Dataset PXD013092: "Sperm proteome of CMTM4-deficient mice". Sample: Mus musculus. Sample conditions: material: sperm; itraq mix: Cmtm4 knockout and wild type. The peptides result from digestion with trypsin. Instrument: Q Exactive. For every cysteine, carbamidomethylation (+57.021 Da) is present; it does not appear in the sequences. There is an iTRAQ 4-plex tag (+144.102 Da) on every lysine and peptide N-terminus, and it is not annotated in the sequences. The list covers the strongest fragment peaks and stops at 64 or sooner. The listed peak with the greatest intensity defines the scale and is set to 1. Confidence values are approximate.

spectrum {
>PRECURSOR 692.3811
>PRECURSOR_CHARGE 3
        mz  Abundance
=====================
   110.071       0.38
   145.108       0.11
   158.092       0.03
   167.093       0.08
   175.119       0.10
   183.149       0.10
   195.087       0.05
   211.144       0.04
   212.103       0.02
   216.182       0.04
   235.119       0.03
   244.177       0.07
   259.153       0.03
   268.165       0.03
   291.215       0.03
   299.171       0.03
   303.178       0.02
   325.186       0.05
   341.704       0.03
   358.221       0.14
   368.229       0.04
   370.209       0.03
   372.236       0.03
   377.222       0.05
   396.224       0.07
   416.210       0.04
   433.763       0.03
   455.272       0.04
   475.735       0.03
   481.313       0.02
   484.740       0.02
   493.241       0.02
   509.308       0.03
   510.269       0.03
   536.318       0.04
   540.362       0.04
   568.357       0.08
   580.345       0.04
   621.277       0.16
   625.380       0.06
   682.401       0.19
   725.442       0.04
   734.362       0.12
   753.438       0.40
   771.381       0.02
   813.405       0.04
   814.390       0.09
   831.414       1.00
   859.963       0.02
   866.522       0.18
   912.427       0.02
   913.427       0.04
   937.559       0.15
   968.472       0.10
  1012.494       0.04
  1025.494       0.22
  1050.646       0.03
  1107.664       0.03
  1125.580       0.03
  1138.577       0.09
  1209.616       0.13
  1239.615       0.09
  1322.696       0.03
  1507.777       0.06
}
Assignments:
175.119	y1 +R
303.178	y3 +GA
621.277	y6 +GCT
734.362	y7 +L
831.414	y8 +P
416.210	y8^2
968.472	y9 +H
484.740	y9^2
1025.494	y10 +G
1138.577	y11 +L
1209.616	y12 +A
1322.696	y13 +I
1507.777	y16 +GGA
244.177	b1 +V
358.221	b2 +N
455.272	b3 +P
568.357	b4 +L
625.380	b5 +G
682.401	b6 +G
753.438	b7 +A
866.522	b8 +I
937.559	b9 +A
1050.646	b10 +L
1107.664	b11 +G
158.092	y1-NH3
813.405	y8-H2O
814.390	y8-NH3
475.735	y9-H2O^2
216.182	a1
540.362	a4
725.442	a7
167.093	int GH-CO
183.149	int PL-CO
195.087	int GH
211.144	int PL
212.103	int NP
235.119	int HP
268.165	int PLG
299.171	int LGGA
325.186	int NPL
396.224	int PLGGA
509.308	int PLGGAI
110.071	Imm-H
145.108	cleaved tag
Ranking:
* VNPLGGAIALGHPLGCTGAR 0.99
Modifications: only the fixed ones | Monoisotopic mass: 2074.1228 Da | Precursor error: -0.6 ppm | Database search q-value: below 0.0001 | Observed mass: 2074.121 Da | Order not shown by the fragments: G15-T17, G18-A19